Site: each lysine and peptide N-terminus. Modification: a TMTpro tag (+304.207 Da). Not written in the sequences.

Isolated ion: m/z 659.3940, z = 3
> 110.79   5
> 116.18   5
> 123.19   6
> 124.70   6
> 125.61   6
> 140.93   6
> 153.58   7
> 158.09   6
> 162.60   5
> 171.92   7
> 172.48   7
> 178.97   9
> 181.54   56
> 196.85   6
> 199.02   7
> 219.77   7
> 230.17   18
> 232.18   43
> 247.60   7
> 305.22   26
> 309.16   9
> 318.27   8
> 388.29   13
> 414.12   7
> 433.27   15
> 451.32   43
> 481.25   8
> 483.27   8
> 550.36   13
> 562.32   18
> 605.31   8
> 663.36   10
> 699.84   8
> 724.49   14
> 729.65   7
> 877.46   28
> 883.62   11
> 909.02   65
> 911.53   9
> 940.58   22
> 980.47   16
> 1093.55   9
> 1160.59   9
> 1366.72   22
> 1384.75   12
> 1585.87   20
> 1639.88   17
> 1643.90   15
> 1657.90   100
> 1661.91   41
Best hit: QETVDCLKK
How sure: 0.99
Modifications: only the fixed ones | Formula: C68[13C]21H153N15[15N]6O25S | Monoisotopic mass: 1975.1594 Da | Bond coverage: 7 of 8 | Neutral mass: 1975.160 Da | Order not fixed by the main ion series: V4-D5
Assigned peaks:
whole tag: 305.22
b1: 433.27
y1: 451.32
y4²⁺: 550.36
b2: 562.32
b3: 663.36
b5: 877.46
y2: 883.62
b6: 980.47
b7: 1093.55

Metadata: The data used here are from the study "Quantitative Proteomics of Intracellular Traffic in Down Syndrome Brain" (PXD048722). The biological material was derived from Mus musculus. Recorded for this sample: strain: Ts65Dn x B6C3F1 offspring; material: cerebral cortex synaptic fraction; extract: Triton-insoluble synaptic fraction. Proteins were cut into peptides with trypsin. Instrument: Orbitrap Fusion.